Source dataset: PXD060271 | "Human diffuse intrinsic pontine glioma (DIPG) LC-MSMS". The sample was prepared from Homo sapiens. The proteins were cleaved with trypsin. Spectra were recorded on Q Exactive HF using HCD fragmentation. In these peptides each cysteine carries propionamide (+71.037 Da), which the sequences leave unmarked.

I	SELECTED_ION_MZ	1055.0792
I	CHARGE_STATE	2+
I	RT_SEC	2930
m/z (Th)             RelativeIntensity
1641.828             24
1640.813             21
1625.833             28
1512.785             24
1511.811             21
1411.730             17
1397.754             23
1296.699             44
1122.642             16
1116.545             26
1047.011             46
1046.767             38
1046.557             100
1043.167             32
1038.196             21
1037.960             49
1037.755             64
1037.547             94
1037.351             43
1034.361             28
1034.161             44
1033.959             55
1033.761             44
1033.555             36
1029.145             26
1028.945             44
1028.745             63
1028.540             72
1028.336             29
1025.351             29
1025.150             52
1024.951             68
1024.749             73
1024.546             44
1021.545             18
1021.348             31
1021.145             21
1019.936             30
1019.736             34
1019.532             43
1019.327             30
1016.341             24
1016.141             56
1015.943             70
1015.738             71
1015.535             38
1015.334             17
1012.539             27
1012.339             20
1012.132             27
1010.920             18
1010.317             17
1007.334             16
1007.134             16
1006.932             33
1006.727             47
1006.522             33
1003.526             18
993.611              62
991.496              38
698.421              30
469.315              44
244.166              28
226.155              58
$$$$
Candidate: IKELNNTCEPVVTQPKPK
Posterior probability: 99%
Modified residues: only the fixed ones
Molecular formula: C92H157N25O29S
Monoisotopic mass: 2108.1300 Da
Error: +6.6 ppm
Share of listed intensity explained: 20%
Bond coverage: 9 of 17
From protein: Heat shock protein 105 kDa (HSPH1, Q92598)
Residues: 789-806
Order taken from the database: I1-L4, P10-V12, P15-K16, P17-K18
Annotation:
226.155 y2-H2O
244.166 y2
469.315 y4
698.421 y6
993.611 y9
1046.557 precursor-NH3++
1116.545 b9
1122.642 y10
1296.699 y11
1397.754 y12
1411.730 b12
1512.785 b13
1625.833 y14